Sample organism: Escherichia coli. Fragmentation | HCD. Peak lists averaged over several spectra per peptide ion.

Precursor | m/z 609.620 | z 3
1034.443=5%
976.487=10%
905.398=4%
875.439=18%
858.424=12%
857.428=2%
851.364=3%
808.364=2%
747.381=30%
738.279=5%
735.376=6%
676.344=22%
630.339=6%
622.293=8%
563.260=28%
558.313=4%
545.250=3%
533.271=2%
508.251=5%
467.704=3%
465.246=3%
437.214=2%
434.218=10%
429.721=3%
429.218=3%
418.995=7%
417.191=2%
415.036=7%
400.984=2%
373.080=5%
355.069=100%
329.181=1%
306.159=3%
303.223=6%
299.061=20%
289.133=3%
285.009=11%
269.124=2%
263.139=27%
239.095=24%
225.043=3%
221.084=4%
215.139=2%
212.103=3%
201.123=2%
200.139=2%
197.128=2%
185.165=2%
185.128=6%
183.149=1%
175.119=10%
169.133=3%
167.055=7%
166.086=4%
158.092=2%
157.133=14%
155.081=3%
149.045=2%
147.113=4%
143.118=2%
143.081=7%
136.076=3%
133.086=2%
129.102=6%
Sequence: AAGATT[Phospho]ANITQAIEQMR
Certainty: 0.50
Runners-up: AAGAT[Phospho]TANITQAIEQMR, 0.50
Protein's organism: Escherichia coli
Peak annotations, taking the likeliest candidate:
ion	m/z
y_1 +R	175.119
y_2 +M	306.159
y_3 +Q	434.218
y_4 +E	563.260
y_5 +I	676.344
y_6 +A	747.381
y_7 +Q	875.439
y_8 +T	976.487
b_2 +AA	143.081
b_8	738.279
b_9 +I	851.364
y_1-NH3	158.092
y_2-NH3	289.133
y_3-NH3	417.191
y_4-H2O	545.250
y_7-H2O	857.428
y_7-H2O++	429.218
int NIT	329.181